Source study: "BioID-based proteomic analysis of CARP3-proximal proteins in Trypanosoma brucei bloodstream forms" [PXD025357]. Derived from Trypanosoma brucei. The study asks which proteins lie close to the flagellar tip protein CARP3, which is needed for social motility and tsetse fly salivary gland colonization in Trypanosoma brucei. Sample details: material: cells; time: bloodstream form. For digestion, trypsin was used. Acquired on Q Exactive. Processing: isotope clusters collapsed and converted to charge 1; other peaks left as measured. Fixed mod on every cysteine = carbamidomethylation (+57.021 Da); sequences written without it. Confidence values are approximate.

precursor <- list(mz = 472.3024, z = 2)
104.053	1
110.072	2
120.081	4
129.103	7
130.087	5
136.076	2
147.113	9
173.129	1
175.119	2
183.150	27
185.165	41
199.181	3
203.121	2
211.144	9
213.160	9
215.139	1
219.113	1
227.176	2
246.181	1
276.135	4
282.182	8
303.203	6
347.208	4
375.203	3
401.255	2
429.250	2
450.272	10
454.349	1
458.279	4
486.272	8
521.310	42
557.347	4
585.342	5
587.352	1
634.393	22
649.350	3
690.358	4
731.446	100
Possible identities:
- LVPIAFGVK - 99%
Modifications: none
Formula: C47H78N10O10
Ion assignments:
- 147.11: y1
- 246.18: y2
- 303.20: y3
- 450.27: y4
- 521.31: y5
- 634.39: y6
- 731.45: y7
- 213.16: b2
- 129.10: y1-H2O
- 130.09: y1-NH3
- 185.17: a2
- 183.15: internal PI-CO
- 211.14: internal PI
- 219.11: internal AF
- 276.14: internal AFG
- 282.18: internal PIA
- 375.20: internal AFGV
- 429.25: internal PIAF
- 486.27: internal PIAFG
- 585.34: internal PIAFGV
- 120.08: imm(F)